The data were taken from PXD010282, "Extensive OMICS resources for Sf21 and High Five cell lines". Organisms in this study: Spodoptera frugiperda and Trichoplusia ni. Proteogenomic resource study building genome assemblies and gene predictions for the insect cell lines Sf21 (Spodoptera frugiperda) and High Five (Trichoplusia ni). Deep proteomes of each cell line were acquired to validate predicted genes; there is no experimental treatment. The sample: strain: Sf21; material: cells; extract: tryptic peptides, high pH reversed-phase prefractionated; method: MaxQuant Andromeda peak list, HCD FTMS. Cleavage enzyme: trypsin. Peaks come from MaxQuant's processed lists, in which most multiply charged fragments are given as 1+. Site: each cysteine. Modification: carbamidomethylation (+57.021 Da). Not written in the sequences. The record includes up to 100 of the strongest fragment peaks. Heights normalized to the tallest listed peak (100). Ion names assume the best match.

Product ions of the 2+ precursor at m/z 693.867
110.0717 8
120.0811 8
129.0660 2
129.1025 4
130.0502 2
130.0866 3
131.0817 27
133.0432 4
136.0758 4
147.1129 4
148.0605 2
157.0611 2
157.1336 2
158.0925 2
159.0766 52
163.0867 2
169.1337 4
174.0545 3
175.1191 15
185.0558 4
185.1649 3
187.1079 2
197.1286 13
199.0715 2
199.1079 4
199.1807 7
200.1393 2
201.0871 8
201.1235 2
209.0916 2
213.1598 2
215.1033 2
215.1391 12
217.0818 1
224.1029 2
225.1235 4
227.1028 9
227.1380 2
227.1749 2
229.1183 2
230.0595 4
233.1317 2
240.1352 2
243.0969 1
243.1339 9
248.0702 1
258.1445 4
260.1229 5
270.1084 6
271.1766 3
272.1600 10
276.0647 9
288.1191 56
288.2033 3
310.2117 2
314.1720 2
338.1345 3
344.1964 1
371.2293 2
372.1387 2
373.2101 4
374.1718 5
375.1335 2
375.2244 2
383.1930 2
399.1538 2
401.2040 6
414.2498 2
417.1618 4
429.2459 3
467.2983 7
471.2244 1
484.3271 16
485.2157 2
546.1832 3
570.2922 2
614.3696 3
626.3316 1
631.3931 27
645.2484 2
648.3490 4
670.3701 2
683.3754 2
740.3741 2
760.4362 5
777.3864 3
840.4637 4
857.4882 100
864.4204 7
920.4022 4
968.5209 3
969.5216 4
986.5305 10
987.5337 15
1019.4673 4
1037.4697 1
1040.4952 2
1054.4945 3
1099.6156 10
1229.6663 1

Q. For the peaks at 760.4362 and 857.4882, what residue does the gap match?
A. The gap comes to 97.0520. The residue that fits is proline (P), residue mass 97.0528.

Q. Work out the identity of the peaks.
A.
ion	m/z
immonium F	120.0811
a2	131.0817
y1-NH3	158.0925
b2	159.0766
int(PV-CO)	169.1337
y1	175.1191
int(VI-CO)	185.1649
int(PV)	197.1286
int(EP-CO)	199.1079
int(AE)	201.0871
int(EP-H2O)	209.0916
int(VI)	213.1598
int(EI-CO)	215.1391
int(EI-H2O)	225.1235
int(EP)	227.1028
int(EI)	243.1339
a3	260.1229
b3-H2O	270.1084
y2-NH3	271.1766
b3	288.1191
y2	288.2033
int(PVI)	310.2117
int(AEI)	314.1720
int(FPV)	344.1964
a4	373.2101
int(PEF)	374.1718
b4-H2O	383.1930
b4	401.2040
y7(2+)	429.2459
y4-NH3	467.2983
int(PEFP)	471.2244
y4	484.3271
int(PEFPV)	570.2922
y5-NH3	614.3696
y5	631.3931
int(PEFPVI)	683.3754
y6	760.4362
y7-NH3	840.4637
y7	857.4882
y8-H2O	968.5209
y8	986.5305
y9	1099.6156

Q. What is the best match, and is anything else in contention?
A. SAEIEPEFPVIR (confidence 0.99)

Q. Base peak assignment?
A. The ion y7 gives the peak at m/z 857.4882; it corresponds to the last 7 residues (PEFPVIR), charge 1+.

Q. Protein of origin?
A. Protein farnesyltransferase subunit beta (SFRICE_007341, A0A2H1WZI3, Spodoptera frugiperda), residues 46 to 57 (other genes whose proteins hold it: 1).

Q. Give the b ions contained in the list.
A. b2, b3 and b4.